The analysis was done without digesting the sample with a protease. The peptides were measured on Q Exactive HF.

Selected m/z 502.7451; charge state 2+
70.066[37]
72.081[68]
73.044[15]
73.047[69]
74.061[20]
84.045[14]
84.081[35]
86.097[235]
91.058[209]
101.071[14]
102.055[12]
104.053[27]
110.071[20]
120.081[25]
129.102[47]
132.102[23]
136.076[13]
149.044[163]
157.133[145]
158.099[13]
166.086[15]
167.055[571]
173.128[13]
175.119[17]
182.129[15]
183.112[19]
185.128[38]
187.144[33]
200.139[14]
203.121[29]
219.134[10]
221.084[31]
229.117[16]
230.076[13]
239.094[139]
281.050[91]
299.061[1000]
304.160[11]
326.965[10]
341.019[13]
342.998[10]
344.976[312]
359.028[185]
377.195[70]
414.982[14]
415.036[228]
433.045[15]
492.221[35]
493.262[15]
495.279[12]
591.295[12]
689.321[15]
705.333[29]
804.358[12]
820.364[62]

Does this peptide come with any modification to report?
None to report.

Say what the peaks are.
{"y3 +ARM": 377.195, "y4 +D": 492.221, "y5 +V": 591.295, "y6 +N": 705.333, "y7 +D": 820.364, "b2 +AL": 185.128, "a2": 157.133, "imm V": 72.081, "imm L/I": 86.097, "imm M": 104.053}

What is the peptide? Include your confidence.
* ALDNVDARM (0.99)

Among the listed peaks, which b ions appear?
b2.